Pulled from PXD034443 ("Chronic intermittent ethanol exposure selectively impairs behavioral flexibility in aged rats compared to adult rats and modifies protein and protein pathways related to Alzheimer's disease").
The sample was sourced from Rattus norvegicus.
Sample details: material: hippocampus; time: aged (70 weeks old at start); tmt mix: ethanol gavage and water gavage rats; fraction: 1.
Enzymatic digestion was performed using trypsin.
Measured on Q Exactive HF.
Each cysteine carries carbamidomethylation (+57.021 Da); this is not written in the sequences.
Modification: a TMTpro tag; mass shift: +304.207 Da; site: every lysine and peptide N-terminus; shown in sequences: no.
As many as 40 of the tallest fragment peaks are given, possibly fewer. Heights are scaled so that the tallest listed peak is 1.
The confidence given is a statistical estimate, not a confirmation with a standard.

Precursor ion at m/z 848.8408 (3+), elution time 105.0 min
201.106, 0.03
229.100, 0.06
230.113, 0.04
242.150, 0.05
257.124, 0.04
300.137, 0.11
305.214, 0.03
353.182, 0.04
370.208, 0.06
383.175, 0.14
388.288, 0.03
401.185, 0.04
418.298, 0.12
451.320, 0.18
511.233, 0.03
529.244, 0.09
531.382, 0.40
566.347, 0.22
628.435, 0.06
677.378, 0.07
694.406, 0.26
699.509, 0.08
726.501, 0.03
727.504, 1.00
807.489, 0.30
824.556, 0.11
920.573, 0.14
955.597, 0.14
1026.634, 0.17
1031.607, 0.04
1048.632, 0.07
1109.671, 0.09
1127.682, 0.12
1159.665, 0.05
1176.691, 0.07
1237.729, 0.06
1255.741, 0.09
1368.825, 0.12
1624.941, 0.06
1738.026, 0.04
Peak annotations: 451.320 y1, 566.347 y2, 694.406 y3, 807.489 y4, 920.573 y5, 1048.632 y6, 1176.691 y7, 418.298 b1, 531.382 b2, 628.435 b3, 727.504 b4, 824.556 b5, 955.597 b6, 1026.634 b7, 1127.682 b8, 1255.741 b9, 1368.825 b10, 1624.941 b12, 1738.026 b13, 677.378 y3-NH3, 1031.607 y6-NH3, 1159.665 y7-NH3, 1109.671 b8-H2O, 1237.729 b9-H2O, 699.509 a4, 201.106 internal PM-CO, 229.100 internal PM, 230.113 internal TQ, 242.150 internal QI, 257.124 internal QQ, 300.137 internal PMA, 370.208 internal QIQ, 401.185 internal PMAT, 529.244 internal PMATQ, 305.214 tag ion
Top candidate: LIPVPMATQIQQLLQDK
Estimated confidence: confident
Mods: only the fixed ones
Molecular formula: C103[13C]14H200N24[15N]4O31S
Error: -0.0 ppm
Intensity explained: 94%
Backbone bonds with an ion: 16 of 16
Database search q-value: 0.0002
Observed mass: 2543.501 Da